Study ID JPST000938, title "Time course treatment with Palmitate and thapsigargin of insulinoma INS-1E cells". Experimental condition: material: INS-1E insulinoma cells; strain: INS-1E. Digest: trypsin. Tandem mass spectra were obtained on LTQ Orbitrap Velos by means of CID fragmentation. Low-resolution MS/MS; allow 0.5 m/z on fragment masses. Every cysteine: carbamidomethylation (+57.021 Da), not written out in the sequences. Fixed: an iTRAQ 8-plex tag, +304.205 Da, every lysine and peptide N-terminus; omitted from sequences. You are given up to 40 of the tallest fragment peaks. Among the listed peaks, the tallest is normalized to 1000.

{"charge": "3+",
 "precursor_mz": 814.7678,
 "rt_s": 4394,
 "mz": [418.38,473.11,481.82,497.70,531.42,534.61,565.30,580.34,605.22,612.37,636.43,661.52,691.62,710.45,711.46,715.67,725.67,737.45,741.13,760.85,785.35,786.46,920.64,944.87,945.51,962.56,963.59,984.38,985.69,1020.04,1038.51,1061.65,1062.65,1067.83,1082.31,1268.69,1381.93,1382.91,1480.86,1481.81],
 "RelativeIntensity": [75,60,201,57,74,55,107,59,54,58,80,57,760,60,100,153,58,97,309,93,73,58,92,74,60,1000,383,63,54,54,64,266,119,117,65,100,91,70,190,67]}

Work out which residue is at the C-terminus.
Arginine, i.e. R.

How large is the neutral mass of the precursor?
A neutral mass of 2441.282 Da follows from (m/z − 1.00728) × 3.

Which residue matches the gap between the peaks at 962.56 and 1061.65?
Between the peaks lies a gap of 99.09, matching valine (V), for which the residue mass is 99.07.

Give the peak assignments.
565.30,y4
636.43,y5
737.45,y6
962.56,y8
481.82,y8++
1061.65,y9
418.38,b1
920.64,b5
1067.83,b6
1268.69,b8
1381.93,b9
691.62,b9++
1480.86,b10
741.13,b10++
945.51,y8-NH3
661.52,b3-NH3
963.59,y8 13C
1062.65,y9 13C
1382.91,b9 13C
1481.81,b10 13C

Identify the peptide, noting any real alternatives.
1. IIM(ox)ELFSNIVPQTAENFR (confidence 99%)

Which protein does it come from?
E3 SUMO-protein ligase RanBP2 (Ranbp2, A0A8I5YC36, Rattus norvegicus), residues 2970 to 2987; the same sequence is also encoded elsewhere (other genes: 1).

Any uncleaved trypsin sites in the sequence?
The peptide contains none.

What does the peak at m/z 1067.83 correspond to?
Assignment for m/z 1067.83: b6, i.e. the first 6 residues (IIMELF), charge 1+.